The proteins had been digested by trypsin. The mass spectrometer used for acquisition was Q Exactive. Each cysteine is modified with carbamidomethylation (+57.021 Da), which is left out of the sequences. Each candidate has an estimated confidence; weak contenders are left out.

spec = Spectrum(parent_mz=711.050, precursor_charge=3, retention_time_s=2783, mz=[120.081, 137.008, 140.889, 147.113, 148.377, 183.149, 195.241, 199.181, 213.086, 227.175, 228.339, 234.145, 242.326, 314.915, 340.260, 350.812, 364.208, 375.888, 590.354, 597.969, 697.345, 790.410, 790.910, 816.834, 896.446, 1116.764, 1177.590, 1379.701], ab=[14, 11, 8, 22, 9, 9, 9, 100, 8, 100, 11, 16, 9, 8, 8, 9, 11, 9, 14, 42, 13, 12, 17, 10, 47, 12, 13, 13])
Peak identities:
ion	m/z
y1 +K	147.113
y2 +S	234.145
y6	590.354
y7(2+) +H	364.208
y10 +WE(na)I	1177.590
y12 +TT	1379.701
y14(2+) +SL	790.410
y16(2+) +PD	896.446
y16(3+)	597.969
b2 +LL	227.175
b3 +L	340.260
b14-18(2+)	790.910
a2	199.181
PD internal	213.086
Candidate peptides:
1) LLLPDSLTTWEIHGVSLSK + a sodium ion in place of a proton (+21.982 Da) (site open), 0.90
Precursor neutral mass: 2130.128 Da